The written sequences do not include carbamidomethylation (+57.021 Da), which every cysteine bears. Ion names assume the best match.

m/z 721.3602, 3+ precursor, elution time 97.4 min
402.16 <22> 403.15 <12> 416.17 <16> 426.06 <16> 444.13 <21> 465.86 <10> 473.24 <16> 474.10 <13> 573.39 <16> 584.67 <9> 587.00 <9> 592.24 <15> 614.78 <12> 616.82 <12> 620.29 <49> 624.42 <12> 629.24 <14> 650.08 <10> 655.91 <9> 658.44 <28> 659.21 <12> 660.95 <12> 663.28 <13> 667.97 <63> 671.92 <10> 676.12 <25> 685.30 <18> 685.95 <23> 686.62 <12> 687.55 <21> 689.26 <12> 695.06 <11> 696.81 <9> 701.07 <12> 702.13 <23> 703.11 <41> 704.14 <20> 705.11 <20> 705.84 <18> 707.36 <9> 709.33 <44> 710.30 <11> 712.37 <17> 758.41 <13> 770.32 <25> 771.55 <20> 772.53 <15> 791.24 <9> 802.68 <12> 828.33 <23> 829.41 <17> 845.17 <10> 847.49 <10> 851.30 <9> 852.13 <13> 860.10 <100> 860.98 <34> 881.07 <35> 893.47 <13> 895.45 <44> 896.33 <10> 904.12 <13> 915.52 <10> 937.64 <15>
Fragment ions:
y16^2 860.10
y13^2 667.97
y5 620.29
y17^2 895.45
b18^2 881.07
b13^2 658.44
b8 828.33
y3 402.16
b5 444.13
y4 473.24
b19^2 937.64
y12^2 624.42
y8 847.49
Likeliest peptide: GSDIAPTWSPTMAGGLFAINR
Certainty: 0.90
Formula: C96H148N26O29S
Precursor mass error: -1.8 ppm
Explained intensity: 36%
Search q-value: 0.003
Measured neutral mass: 2161.059 Da

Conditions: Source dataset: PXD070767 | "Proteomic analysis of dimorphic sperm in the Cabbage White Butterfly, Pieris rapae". The sample originates from Pieris rapae rapae. The study characterizes the sperm proteome of the Cabbage White butterfly, comparing fertilizing eupyrene sperm with anucleate apyrene sperm. Sperm morphs were separated by panning from wild-caught adult males, pooled three males per biological replicate (six per morph), and analyzed label-free with technical replicates. Sample details: health: wild-caught adult male. Digestion of the proteins employed trypsin. Setup: Orbitrap Fusion Lumos, CID. Fragment tolerance: 0.5 m/z.